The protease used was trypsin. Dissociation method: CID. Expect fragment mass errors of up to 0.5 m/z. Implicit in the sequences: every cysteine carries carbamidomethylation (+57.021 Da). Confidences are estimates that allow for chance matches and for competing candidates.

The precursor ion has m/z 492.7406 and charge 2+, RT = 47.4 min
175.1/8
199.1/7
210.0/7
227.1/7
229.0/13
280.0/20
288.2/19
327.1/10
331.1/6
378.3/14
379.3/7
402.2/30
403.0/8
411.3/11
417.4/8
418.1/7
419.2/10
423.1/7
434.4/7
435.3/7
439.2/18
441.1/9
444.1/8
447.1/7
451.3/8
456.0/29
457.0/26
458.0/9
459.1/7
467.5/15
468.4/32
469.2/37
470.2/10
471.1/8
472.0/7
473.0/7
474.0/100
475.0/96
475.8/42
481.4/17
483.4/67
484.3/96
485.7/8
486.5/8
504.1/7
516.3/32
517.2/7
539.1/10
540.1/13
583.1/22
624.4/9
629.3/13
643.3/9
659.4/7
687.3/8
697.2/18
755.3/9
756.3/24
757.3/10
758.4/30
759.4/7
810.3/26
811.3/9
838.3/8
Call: (-17.03)-QDELNNLR, confident
Monoisotopic mass: 983.4672 Da; Error: -0.6 ppm; Intensity explained: 32%
Peak assignments:
* 483.4 = prec-18^2
* 469.2 = b(4)
* 516.3 = y(4)
* 402.2 = y(3)
* 758.4 = y(6)
* 810.3 = b(7)
* 583.1 = b(5)
* 288.2 = y(2)
* 697.2 = b(6)
* 629.3 = y(5)
* 470.2 = b(4) M+1
* 441.1 = a(4)
* 811.3 = b(7) M+1
* 403.0 = y(3) M+1
* 175.1 = y(1)
* 517.2 = y(4) M+1
* 210.0 = b(2)-17
* 227.1 = b(2)
* 199.1 = a(2)
* 759.4 = y(6) M+1